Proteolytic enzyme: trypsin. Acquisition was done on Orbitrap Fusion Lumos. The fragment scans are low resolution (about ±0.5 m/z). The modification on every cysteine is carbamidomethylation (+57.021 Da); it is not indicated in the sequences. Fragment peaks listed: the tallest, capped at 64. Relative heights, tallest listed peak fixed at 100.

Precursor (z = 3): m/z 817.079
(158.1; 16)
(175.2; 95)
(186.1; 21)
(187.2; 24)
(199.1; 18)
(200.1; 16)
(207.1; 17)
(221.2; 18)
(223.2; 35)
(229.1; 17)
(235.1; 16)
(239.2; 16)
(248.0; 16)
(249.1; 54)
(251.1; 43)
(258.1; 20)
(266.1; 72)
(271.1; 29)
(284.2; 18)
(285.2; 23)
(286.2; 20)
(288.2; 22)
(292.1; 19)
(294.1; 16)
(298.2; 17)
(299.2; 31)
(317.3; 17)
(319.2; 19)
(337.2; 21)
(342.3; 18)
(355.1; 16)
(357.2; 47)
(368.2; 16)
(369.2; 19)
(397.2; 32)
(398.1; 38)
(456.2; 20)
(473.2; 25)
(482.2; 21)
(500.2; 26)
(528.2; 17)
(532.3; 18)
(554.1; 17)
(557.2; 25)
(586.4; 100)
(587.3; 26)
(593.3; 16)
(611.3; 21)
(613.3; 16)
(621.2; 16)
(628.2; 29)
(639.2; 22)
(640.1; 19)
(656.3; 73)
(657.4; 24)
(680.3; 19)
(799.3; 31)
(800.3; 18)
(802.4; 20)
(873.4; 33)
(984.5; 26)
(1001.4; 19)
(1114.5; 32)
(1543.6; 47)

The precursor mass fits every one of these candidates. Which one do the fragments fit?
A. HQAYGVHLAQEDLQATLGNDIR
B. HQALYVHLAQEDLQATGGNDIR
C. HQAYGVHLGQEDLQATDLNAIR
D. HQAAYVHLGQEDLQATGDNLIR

Option: C; peptide: HQAYGVHLGQEDLQATDLNAIR. Matches among the b and y ions: 9 for A, 7 for B, 19 for C and 6 for D.

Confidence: high
Peak assignments: {"175.2": "y1+", "288.2": "y2+", "473.2": "y4+", "586.4": "y5+", "802.4": "y7+", "873.4": "y8+", "1001.4": "y9+", "1114.5": "y10+", "680.3": "y12++", "1543.6": "y14+", "266.1": "b2+", "337.2": "b3+", "500.2": "b4+", "557.2": "b5+", "656.3": "b6+", "397.2": "b7++", "611.3": "b11++", "158.1": "y1-NH3+", "271.1": "y2-NH3+", "456.2": "y4-NH3+", "984.5": "y9-NH3+", "248.0": "b2-H2O+", "249.1": "b2-NH3+", "319.2": "b3-H2O+", "639.2": "b6-NH3+", "342.3": "y3-NH3+ or y6-H2O++", "482.2": "b4-H2O+ or b9++", "587.3": "y5+ iso1", "657.4": "b6+ iso1"}